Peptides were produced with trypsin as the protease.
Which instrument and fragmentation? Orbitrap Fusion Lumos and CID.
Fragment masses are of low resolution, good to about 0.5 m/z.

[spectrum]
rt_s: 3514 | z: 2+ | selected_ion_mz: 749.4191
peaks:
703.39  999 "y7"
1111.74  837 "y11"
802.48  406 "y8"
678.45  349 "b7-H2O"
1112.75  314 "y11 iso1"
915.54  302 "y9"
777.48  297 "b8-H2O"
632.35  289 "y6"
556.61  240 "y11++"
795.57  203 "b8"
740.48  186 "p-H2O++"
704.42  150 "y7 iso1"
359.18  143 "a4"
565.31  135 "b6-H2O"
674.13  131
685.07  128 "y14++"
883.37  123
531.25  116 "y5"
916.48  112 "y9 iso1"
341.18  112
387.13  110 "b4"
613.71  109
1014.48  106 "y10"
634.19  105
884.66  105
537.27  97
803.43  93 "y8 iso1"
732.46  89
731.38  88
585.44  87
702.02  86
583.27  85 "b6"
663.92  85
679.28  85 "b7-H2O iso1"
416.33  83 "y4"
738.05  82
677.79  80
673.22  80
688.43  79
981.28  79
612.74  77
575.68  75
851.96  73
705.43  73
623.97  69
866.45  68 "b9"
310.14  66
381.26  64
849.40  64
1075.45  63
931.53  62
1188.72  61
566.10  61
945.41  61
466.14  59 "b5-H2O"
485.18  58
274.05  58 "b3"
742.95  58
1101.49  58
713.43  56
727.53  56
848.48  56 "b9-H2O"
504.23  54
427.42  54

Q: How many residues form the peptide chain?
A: 15 amino acid residues.

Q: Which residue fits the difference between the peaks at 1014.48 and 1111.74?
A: A gap of 97.26 fits proline (P), residue mass 97.05.

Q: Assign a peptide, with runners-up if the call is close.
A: EGSLPVLVATDVAAR
Conf.: very high, 99%
Also possible: none close

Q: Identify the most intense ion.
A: m/z 703.39 is identified as y7, representing the last 7 residues (ATDVAAR), charge 1+.

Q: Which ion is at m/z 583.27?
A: For m/z 583.27, the assignment is b6: the first 6 residues (EGSLPV), charge 1+.